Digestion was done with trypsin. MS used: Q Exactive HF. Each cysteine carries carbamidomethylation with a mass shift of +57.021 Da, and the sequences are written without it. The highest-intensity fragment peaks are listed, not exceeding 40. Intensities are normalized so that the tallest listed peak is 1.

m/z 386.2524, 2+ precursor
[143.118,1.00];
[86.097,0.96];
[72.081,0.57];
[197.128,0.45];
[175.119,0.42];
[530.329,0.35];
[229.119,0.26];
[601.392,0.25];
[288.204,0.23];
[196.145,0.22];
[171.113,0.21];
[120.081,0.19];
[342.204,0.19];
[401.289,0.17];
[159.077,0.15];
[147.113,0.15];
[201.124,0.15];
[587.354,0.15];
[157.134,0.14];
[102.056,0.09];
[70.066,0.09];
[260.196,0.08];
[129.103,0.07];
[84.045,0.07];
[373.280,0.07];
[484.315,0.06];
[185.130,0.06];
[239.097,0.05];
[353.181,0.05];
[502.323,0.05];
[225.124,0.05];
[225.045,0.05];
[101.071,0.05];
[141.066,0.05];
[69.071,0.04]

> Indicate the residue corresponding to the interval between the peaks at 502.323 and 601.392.
The difference is 99.069, which corresponds to valine (V), residue mass 99.068.

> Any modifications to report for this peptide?
No, there is none to report.

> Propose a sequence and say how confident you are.
AVVELLK (prob. 99%)

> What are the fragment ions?
72.081 imm. V | 84.045 imm. E-H2O | 86.097 imm. L/I | 102.056 imm. E | 129.103 y1-H2O | 143.118 a2 | 147.113 y1 | 171.113 b2 | 201.124 internal VE-CO | 229.119 internal VE | 260.196 y2 | 342.204 internal VEL | 373.280 y3 | 484.315 y4-H2O | 502.323 y4 | 601.392 y5

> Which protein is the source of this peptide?
Metal-sensitive transcriptional regulator (NMQ05_13340, A0ACD4B334, Microbacterium maritypicum), residues 77 to 83.